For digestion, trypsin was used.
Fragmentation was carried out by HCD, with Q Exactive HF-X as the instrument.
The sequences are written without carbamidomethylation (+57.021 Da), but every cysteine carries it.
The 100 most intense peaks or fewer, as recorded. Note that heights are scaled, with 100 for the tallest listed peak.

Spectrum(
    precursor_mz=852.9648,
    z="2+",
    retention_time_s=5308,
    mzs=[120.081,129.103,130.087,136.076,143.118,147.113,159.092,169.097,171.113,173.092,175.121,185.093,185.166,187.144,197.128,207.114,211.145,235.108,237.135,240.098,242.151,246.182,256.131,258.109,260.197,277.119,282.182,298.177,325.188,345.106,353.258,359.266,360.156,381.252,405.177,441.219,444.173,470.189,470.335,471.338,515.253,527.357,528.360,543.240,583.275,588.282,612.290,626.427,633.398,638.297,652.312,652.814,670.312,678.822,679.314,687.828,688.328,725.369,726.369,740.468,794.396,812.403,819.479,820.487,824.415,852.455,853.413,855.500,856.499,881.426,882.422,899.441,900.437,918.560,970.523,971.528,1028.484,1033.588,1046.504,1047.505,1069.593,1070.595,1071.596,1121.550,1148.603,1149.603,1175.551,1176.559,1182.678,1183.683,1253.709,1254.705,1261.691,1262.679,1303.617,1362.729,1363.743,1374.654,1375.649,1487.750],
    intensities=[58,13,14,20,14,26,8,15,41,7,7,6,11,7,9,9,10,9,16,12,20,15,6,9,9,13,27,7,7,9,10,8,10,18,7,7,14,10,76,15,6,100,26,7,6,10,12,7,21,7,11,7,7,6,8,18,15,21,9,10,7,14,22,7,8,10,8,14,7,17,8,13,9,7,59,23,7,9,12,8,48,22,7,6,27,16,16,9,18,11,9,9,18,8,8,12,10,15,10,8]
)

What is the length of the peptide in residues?
It has 15 residues.

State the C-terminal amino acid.
K (lysine).

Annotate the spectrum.
y(1) +K 147.113; y(2) +I 260.197; y(4) +PL 470.335; y(5) +Y 633.398; y(6) +W 819.479; y(9) +DDV 1148.603; y(10) +L 1261.691; y(11) +T 1362.729; b(2) +VA 171.113; b(3) +A 242.151; y(1)-H2O 129.103; y(1)-NH3 130.087; b(4)-H2O 325.188; a(2) 143.118; immonium Y 136.076; immonium W 159.092; y(4) iso1 471.338; y(6) iso1 820.487; y(9) iso1 1149.603; y(11) iso1 1363.743

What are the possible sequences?
VAATTLDDVWYPLIK
Chance of being right: 99%
Probable second peptide in the scan: VHGFGNLSSFEQALVDDNVPALVK, 3+, precursor 852.77. Ions: b(2) 237.135; y(2) 246.182; y(3) 359.266; y(5) 527.357; b(6) 612.290; y(6) 626.427; y(7) 740.468; b(8) 812.403; y(8) 855.500; b(9) 899.441; y(9) 970.523; b(10) 1046.504; y(10) 1069.593; b(11) 1175.551; y(11) 1182.678; y(12) 1253.709; b(12) 1303.617; b(13) 1374.654